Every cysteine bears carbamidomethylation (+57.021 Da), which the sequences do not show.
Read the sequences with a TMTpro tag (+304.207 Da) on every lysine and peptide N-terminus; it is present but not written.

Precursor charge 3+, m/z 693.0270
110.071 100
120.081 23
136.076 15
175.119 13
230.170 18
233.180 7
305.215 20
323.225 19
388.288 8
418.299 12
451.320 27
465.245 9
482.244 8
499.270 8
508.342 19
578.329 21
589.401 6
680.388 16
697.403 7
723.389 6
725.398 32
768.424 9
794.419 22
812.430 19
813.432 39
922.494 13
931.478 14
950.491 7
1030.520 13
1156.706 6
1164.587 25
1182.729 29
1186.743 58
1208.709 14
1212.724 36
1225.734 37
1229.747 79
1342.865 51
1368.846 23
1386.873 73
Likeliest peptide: CLFSHVDFSGDGK (prob. 0.99)
Mods: only the fixed ones; Elemental formula: C80[13C]14H143N19[15N]4O27S; Share of listed intensity explained: 34%; Backbone bonds with an ion: 7 of 12; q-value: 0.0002; Measured neutral mass: 2076.059 Da; Order taken from the database: H5-S9, G10-D11
Peak assignments:
110.071,imm. H
120.081,imm. F
305.215,whole tag
451.320,y_1
465.245,b_1
508.342,y_2
578.329,b_2
680.388,y_4
697.403,a_3
725.398,b_3
794.419,b_4-H2O
812.430,b_4
931.478,b_5-H2O

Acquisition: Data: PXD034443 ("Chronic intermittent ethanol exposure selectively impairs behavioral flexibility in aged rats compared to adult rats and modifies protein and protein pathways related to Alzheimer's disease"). Biological source: Rattus norvegicus. Conditions of this sample: material: hippocampus; time: young adult (8 weeks old at start); tmt mix: ethanol gavage and water gavage rats; fraction: 9. The peptides result from digestion with trypsin. The instrument was Q Exactive HF.